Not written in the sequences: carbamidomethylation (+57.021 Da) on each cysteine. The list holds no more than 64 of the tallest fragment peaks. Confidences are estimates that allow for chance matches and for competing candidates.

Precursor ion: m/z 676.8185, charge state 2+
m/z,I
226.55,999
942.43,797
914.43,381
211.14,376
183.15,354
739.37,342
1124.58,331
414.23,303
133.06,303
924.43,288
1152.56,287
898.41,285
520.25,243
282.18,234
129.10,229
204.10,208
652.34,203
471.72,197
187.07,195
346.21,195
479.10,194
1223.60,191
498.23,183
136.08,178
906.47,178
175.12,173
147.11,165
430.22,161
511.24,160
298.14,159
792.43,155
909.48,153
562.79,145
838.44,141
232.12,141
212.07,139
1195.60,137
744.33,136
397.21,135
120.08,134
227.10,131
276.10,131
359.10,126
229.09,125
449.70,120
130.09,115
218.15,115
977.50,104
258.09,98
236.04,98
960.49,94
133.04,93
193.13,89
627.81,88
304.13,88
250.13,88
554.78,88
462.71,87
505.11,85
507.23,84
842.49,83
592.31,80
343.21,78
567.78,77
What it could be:
1) NNM(+15.99)ANSLM(+15.99)VGAAK, probability 90%
PTMs: oxidation on M3 and oxidation on M8
Chemical formula: C53H93N17O20S2
Backbone bonds with an ion: 8 of 12
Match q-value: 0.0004
Protein: Ornithine carbamoyltransferase (argF, H9UC34)
Position in protein: 166-178
Taxon: Fervidobacterium pennivorans
Neutral mass: 1351.622 Da
Peaks accounted for:
| m/z | ion |
|---|---|
| 147.11 | y1+ |
| 218.15 | y2+ |
| 346.21 | y4+ |
| 592.31 | y6+ |
| 792.43 | y8+ |
| 906.47 | y9+ |
| 977.50 | y10+ |
| 229.09 | b2+ |
| 129.10 | y1-H2O+ |
| 130.09 | y1-NH3+ |
| 960.49 | y10-NH3+ |
| 212.07 | b2-NH3+ |
| 359.10 | b3-NH3+ |

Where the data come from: Derived from Fervidobacterium pennivorans DSM 9078. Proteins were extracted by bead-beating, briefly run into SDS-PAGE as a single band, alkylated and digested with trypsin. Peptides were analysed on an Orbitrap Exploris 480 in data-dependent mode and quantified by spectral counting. Experimental condition: strain: DSM 9078; genome: CP003260. Proteolytic enzyme: trypsin. The instrument used was Orbitrap Exploris 480.